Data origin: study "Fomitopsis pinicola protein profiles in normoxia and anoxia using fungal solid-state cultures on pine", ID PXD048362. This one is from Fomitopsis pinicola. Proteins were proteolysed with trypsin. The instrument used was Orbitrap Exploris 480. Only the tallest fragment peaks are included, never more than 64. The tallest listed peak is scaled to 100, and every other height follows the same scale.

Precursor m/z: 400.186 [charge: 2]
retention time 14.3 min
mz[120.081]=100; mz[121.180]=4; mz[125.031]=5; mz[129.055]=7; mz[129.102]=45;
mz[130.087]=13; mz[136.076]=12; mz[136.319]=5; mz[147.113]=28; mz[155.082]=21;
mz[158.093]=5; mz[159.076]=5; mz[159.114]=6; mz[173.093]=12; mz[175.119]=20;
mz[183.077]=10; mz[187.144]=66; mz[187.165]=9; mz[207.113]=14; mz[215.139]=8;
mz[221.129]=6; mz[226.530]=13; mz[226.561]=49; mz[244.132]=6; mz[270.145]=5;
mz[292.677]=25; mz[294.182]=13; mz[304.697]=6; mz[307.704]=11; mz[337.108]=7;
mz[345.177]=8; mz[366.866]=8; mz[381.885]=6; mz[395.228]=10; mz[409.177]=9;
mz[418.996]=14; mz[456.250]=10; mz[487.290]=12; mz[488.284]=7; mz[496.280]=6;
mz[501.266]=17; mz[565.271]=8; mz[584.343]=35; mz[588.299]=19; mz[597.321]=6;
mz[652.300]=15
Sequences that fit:
1. FSGVM(+15.99)DK (very likely, 95%)
Chemical formula: C34H54N8O12S
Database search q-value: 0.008
From protein: Prohibitin (FOMPIDRAFT_1021898, S8EGB5)
Observed mass: 798.357 Da
Fragment matches:
mz[120.081]=100 Imm-F; mz[121.180]=4 ?; mz[125.031]=5 ?; mz[129.055]=7 ?; mz[129.102]=45 y1-H2O;
mz[130.087]=13 y1-NH3; mz[136.076]=12 ?; mz[136.319]=5 ?; mz[147.113]=28 y1; mz[155.082]=21 ?;
mz[158.093]=5 ?; mz[159.076]=5 ?; mz[159.114]=6 ?; mz[173.093]=12 ?; mz[175.119]=20 ?;
mz[183.077]=10 ?; mz[187.144]=66 ?; mz[187.165]=9 ?; mz[207.113]=14 a2; mz[215.139]=8 ?;
mz[221.129]=6 ?; mz[226.530]=13 ?; mz[226.561]=49 ?; mz[244.132]=6 y2-H2O; mz[270.145]=5 ?;
mz[292.677]=25 ?; mz[294.182]=13 ?; mz[304.697]=6 ?; mz[307.704]=11 ?; mz[337.108]=7 ?;
mz[345.177]=8 y3-CH4SO; mz[366.866]=8 ?; mz[381.885]=6 ?; mz[395.228]=10 ?; mz[409.177]=9 y3;
mz[418.996]=14 ?; mz[456.250]=10 ?; mz[487.290]=12 ?; mz[488.284]=7 ?; mz[496.280]=6 ?;
mz[501.266]=17 y5-CH4SO; mz[565.271]=8 y5; mz[584.343]=35 ?; mz[588.299]=19 y6-CH4SO; mz[597.321]=6 ?;
mz[652.300]=15 y6